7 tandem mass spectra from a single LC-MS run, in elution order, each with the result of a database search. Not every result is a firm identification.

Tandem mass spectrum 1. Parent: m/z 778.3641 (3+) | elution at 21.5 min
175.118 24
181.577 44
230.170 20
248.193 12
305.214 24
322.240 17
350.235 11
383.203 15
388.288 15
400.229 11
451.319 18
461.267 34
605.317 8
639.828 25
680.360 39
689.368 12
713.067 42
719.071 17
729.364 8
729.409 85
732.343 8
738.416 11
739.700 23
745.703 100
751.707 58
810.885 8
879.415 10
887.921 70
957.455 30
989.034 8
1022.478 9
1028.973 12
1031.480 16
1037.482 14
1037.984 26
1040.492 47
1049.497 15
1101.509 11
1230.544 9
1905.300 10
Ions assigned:
m/z 175.12: y1
m/z 400.23: y4
m/z 732.34: y7
m/z 957.46: y9
m/z 1101.51: y11
m/z 1230.54: y12
m/z 810.89: y15++
m/z 887.92: y17++
m/z 383.20: y4-NH3
m/z 879.42: y17-NH3++
m/z 461.27: b2-H3PO4
m/z 639.83: b10-H3PO4++
m/z 745.70: prec-H3PO4+++
m/z 305.21: whole tag
Putative peptide: (tmtpro)-SS(ph)PGPHREGSPQTC(cam)APAGR
ID confidence: 85%
Other possibilities: (tmtpro)-S(ph)SPGPHREGSPQTC(cam)APAGR (5%)
The fragments leave the site open.
Explained intensity: 39%
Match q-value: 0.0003
Protein: Endoribonuclease ZC3H12A (Zc3h12a, Q5D1E7)

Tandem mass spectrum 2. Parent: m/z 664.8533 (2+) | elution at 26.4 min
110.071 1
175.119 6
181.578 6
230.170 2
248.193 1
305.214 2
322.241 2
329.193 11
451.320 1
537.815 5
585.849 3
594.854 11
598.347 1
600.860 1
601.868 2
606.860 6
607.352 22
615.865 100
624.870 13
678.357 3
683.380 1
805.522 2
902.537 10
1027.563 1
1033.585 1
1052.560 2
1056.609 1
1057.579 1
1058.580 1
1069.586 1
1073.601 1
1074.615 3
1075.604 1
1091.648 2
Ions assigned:
m/z 175.12: y1
m/z 329.19: y3
m/z 683.38: y7-H3PO4
m/z 902.54: b6-H3PO4
m/z 1056.61: b8-H3PO4
m/z 615.87: prec-H3PO4++
m/z 305.21: whole tag
Putative peptide: (tmtpro)-SRVSVS(ph)PGR
ID confidence: 75%
Other possibilities: (tmtpro)-SRVS(ph)VSPGR (10%)
The fragments leave the site open.
Protein: Serine/arginine repetitive matrix protein 1 (Srrm1, Q52KI8)

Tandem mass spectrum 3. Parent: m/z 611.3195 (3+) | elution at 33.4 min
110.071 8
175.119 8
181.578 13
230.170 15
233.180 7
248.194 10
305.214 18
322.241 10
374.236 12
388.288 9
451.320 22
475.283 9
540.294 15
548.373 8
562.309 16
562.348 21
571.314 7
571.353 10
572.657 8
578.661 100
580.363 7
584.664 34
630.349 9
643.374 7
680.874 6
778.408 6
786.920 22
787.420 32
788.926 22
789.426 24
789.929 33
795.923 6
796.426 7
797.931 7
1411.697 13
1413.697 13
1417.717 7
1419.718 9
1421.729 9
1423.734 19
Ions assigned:
m/z 451.32: y1
m/z 580.36: y2
m/z 630.35: y8++
m/z 680.87: y9++
m/z 562.35: y2-H2O
m/z 475.28: b2-H3PO4
m/z 643.37: b4-H3PO4
m/z 578.66: prec-H3PO4+++
m/z 305.21: whole tag
Putative peptide: (tmtpro)-S(ph)TPAPREEEK(tmtpro)
ID confidence: 95%
Explained intensity: 32%
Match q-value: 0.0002
Protein: E3 ubiquitin-protein ligase UBR5 (Ubr5, Q80TP3)

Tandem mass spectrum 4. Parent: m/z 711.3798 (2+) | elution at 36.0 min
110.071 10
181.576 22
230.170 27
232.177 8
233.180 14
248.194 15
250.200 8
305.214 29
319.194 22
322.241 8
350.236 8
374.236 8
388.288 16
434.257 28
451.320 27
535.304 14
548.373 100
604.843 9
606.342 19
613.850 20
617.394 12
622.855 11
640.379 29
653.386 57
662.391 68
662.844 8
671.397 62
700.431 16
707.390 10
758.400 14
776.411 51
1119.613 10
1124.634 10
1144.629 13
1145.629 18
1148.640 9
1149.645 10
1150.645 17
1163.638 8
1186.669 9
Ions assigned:
m/z 451.32: y1
m/z 548.37: y2
m/z 434.26: b1
m/z 535.30: b2
m/z 606.34: b3
m/z 707.39: b4
m/z 617.39: y3-H3PO4
m/z 776.41: b5-H3PO4
m/z 662.39: prec-H3PO4++
m/z 305.21: whole tag
Putative peptide: (tmtpro)-ETATS(ph)PK(tmtpro)
ID confidence: 99%
Explained intensity: 42%
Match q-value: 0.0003
Protein: Tyrosine-protein kinase Tec (Tec, P24604)

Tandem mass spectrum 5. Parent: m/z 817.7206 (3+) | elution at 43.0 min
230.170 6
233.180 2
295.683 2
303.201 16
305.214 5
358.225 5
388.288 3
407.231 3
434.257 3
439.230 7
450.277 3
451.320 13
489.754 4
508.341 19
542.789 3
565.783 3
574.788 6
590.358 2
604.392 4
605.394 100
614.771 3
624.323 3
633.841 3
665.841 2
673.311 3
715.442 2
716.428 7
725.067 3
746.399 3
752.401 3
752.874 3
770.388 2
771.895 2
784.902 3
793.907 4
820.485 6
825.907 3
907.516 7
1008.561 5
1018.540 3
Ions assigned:
m/z 451.32: y1
m/z 508.34: y2
m/z 605.39: y3
m/z 303.20: y3++
m/z 820.49: y5
m/z 907.52: y6
m/z 1008.56: y7
m/z 434.26: b1
m/z 590.36: b2
m/z 295.68: b2++
m/z 715.44: y4-H2O
m/z 716.43: y4-NH3
m/z 439.23: b5-H3PO4++
m/z 489.75: b6-H3PO4++
m/z 673.31: b9-H3PO4++
m/z 305.21: whole tag
Putative peptide: (tmtpro)-ERAM(ox)S(ph)TTS(ph)VTSSQPGK(tmtpro)
ID confidence: 55%
Other possibilities: (tmtpro)-ERAM(ox)S(ph)TT(ph)SVTSSQPGK(tmtpro) (35%)
The fragments leave the site open.
Protein: Drebrin-like protein (Dbnl, Q62418)

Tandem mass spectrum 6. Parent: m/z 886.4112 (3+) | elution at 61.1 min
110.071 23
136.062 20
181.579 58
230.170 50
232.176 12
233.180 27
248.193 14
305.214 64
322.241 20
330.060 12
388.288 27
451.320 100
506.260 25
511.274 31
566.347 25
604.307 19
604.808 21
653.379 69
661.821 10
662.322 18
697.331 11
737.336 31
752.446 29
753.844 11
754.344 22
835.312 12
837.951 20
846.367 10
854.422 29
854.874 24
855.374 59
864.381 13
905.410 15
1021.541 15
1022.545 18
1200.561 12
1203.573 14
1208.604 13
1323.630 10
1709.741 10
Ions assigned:
m/z 451.32: y1
m/z 566.35: y2
m/z 653.38: y3
m/z 752.45: y4
m/z 1021.54: b6
m/z 511.27: b6++
m/z 604.31: b8++
m/z 661.82: b9++
m/z 753.84: b11-H3PO4++
m/z 854.87: b13-H3PO4++
m/z 305.21: whole tag
m/z 604.81: b8++ isotope
m/z 1022.55: b6 isotope
Putative peptide: (tmtpro)-SRVVC(cam)DADDS(ph)DSDVVSDK(tmtpro)
ID confidence: 90%
Other possibilities: (tmtpro)-SRVVC(cam)DADDSDS(ph)DVVSDK(tmtpro) (10%)
The fragments leave the site open.
Explained intensity: 43%
Protein: Protein IWS1 homolog (Iws1, Q8C1D8)

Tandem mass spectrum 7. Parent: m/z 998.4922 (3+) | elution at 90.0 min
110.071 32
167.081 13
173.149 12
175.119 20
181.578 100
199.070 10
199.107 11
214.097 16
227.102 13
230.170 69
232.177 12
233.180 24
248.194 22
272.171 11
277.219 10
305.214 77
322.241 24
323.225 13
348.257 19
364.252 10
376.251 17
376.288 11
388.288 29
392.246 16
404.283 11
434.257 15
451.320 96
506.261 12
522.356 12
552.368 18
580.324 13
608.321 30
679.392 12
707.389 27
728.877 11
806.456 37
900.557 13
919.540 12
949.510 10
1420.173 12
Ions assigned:
m/z 451.32: y1
m/z 552.37: y2
m/z 728.88: y8++
m/z 392.25: b1
m/z 608.32: b3
m/z 707.39: b4
m/z 806.46: b5
m/z 919.54: b6
m/z 364.25: a1
m/z 580.32: a3
m/z 679.39: a4
m/z 305.21: whole tag
Putative peptide: (tmtpro)-SSEVVLSGDDEDYQRIY(ph)TTK(tmtpro)
ID confidence: 40%
Other possibilities: (tmtpro)-SSEVVLSGDDEDY(ph)QRIYTTK(tmtpro) (20%); (tmtpro)-SSEVVLSGDDEDYQRIYT(ph)TK(tmtpro) (20%); (tmtpro)-SSEVVLS(ph)GDDEDYQRIYTTK(tmtpro) (5%)
The fragments leave the site open.
Protein: AHNAK nucleoprotein (Ahnak, E9Q616)

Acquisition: Material from Mus musculus was analysed. The study asks how the Parkinson's disease-linked LRRK2 G2019S variant, and a kinase-dead D1994A mutant, change LRRK2 substrate phosphorylation in mouse bone marrow-derived macrophages after lysosomal damage. Wild-type and mutant macrophages, untreated or treated with LLOMe, were compared by TMTpro 16-plex proteomics and phosphoproteomics with four replicates per condition. Recorded for this sample: material: bone marrow-derived macrophages. enzyme=trypsin. Instrument and fragmentation method: Orbitrap Eclipse, HCD.